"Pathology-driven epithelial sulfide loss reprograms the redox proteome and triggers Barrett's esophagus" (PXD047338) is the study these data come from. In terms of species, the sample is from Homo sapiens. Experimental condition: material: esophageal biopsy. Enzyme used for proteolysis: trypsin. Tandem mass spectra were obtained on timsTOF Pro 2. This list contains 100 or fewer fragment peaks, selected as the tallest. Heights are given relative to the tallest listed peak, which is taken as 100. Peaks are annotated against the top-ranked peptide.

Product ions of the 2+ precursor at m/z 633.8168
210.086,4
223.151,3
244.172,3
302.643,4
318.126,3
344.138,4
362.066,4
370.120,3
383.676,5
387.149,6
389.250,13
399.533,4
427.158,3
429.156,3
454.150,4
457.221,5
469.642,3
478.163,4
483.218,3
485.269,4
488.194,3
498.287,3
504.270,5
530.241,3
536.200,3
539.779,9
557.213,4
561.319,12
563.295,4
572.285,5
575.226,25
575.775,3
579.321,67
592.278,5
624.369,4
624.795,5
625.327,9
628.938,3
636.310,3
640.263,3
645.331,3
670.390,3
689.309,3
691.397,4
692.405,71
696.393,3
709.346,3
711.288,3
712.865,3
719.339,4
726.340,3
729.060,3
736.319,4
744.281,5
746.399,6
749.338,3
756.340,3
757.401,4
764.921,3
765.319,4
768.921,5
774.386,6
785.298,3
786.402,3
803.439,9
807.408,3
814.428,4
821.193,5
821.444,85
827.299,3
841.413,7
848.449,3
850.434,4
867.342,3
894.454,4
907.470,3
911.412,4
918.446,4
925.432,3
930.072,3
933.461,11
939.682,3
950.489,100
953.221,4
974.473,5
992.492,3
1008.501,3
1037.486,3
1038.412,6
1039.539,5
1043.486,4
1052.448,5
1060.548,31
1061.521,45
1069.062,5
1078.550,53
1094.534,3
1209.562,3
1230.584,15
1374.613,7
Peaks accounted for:
387.149	QEE internal
389.250	y3
429.156	b4-NH3
488.194	TQEE internal
539.779	y8^2+
557.213	b5-H2O
561.319	y4-H2O
575.226	b5
579.321	y4
692.405	y5
803.439	y6-H2O
821.444	y6
933.461	y7-NH3
950.489	y7
1060.548	y8-H2O
1061.521	y8-NH3
1078.550	y8
Rank 1: STQEEIW[Trp->Kynurenin]TLR
Certainty: 90%
Monoisotopic mass: 1265.6252 Da | Bond coverage: 6 of 9 | Taxon: Homo sapiens | Neutral mass: 1265.619 Da | Order not fixed by the main ion series: S1-T2, T8-R10